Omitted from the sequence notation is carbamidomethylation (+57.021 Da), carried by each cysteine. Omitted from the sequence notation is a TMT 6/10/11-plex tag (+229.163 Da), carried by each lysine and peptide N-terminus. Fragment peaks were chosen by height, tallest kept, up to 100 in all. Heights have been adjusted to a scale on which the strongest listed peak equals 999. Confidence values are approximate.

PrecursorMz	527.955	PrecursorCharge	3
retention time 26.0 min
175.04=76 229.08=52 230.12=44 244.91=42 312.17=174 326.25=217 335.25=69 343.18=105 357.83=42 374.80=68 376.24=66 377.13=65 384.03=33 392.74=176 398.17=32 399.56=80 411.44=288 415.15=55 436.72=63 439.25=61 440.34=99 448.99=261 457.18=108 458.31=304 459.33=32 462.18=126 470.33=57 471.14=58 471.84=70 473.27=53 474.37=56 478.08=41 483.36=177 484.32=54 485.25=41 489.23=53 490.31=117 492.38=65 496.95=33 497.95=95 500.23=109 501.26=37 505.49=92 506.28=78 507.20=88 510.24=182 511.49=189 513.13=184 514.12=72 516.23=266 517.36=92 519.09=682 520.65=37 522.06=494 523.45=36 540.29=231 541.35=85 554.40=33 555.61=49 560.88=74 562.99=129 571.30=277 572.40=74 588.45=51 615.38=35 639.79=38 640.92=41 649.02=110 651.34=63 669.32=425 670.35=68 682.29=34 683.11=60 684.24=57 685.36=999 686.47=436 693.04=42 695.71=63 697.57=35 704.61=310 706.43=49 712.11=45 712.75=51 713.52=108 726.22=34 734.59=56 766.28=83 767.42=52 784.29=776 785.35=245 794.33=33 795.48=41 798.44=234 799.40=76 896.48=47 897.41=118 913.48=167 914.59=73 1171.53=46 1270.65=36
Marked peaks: 175.04 (y1), 312.17 (y2), 326.25 (y5-H2O(2+)), 335.25 (y5(2+)), 343.18 (b1), 392.74 (y6(2+)), 399.56 (b5(2+)), 440.34 (y7-H2O(2+) or b2-H2O), 457.18 (b6(2+)), 458.31 (b2), 459.33 (b2 iso1), 540.29 (y4), 541.35 (y4 iso1), 562.99 (y9(2+)), 571.30 (b3), 572.40 (b3 iso1), 651.34 (y5-H2O), 669.32 (y5), 670.35 (y5 iso1), 685.36 (b4), 686.47 (b4 iso1), 704.61 (b10(2+)), 766.28 (y6-H2O), 767.42 (y6-H2O iso1), 784.29 (y6), 785.35 (y6 iso1), 798.44 (b5), 799.40 (b5 iso1), 896.48 (b6-NH3), 897.41 (y7), 913.48 (b6), 914.59 (b6 iso1), 1171.53 (b8), 1270.65 (b9)
Ranked matches:
1. LDINIDEEVHR (prob. 0.99)
Mods: only the fixed ones
Calculated monoisotopic mass: 1580.8361 Da
Explained intensity: 52%
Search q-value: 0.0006
Order not fixed by the main ion series: none

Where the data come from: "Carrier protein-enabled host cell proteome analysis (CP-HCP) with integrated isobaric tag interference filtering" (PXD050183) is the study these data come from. Species: Escherichia coli. Sample conditions: strain: DH5-alpha; material: cell lysate digest; medium: LB broth. The proteins underwent trypsin digestion. Acquisition details: instrument Orbitrap Fusion, fragmentation CID. The fragment scans are low resolution (about ±0.5 m/z).